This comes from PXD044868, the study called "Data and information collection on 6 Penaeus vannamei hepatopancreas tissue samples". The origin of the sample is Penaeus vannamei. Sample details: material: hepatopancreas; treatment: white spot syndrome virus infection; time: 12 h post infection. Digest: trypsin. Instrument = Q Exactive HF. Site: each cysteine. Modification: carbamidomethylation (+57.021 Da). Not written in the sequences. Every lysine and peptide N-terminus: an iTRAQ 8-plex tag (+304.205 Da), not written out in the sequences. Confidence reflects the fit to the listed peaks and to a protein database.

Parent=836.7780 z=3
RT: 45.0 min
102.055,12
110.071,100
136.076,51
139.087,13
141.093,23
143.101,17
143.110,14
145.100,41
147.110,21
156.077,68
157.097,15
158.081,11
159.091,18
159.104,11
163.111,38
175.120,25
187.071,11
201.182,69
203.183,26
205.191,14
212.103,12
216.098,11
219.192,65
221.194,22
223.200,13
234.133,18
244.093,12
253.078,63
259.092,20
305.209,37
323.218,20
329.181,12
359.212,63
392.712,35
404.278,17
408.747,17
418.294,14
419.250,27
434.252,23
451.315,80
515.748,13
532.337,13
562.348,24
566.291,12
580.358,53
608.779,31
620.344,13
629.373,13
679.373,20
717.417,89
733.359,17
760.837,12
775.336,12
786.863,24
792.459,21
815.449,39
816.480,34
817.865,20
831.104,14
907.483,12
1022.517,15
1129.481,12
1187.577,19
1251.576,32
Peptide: NM(+15.99)ILDDGGDLTNLVHEK
Conf.: very high, 99%
PTMs: oxidation on M2
Monoisotopic mass: 2507.3151 Da
Precursor mass error: -1.2 ppm
Intensity explained: 41%
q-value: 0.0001
Precursor neutral mass: 2507.312 Da
Termini: one end was not made by the enzyme
Assigned peaks:
102.055,12 [imm. E]
110.071,100 [imm. H]
136.076,51 [?]
139.087,13 [?]
141.093,23 [?]
143.101,17 [?]
143.110,14 [?]
145.100,41 [?]
147.110,21 [?]
156.077,68 [?]
157.097,15 [?]
158.081,11 [?]
159.091,18 [?]
159.104,11 [?]
163.111,38 [?]
175.120,25 [?]
187.071,11 [?]
201.182,69 [?]
203.183,26 [?]
205.191,14 [?]
212.103,12 [?]
216.098,11 [?]
219.192,65 [?]
221.194,22 [?]
223.200,13 [?]
234.133,18 [?]
244.093,12 [?]
253.078,63 [?]
259.092,20 [?]
305.209,37 [?]
323.218,20 [?]
329.181,12 [internal-LTN]
359.212,63 [y(3)++]
392.712,35 [?]
404.278,17 [?]
408.747,17 [y(4)++]
418.294,14 [?]
419.250,27 [b(1)]
434.252,23 [?]
451.315,80 [y(1)]
515.748,13 [?]
532.337,13 [?]
562.348,24 [y(2)-H2O]
566.291,12 [b(2)]
580.358,53 [y(2)]
608.779,31 [?]
620.344,13 [?]
629.373,13 [y(8)++]
679.373,20 [b(3)]
717.417,89 [y(3)]
733.359,17 [?]
760.837,12 [?]
775.336,12 [?]
786.863,24 [?]
792.459,21 [b(4)]
815.449,39 [p-CH4SO+++]
816.480,34 [y(4)]
817.865,20 [?]
831.104,14 [p-NH3+++]
907.483,12 [b(5)]
1022.517,15 [b(6)]
1129.481,12 [?]
1187.577,19 [b(9)-CH4SO]
1251.576,32 [b(9)]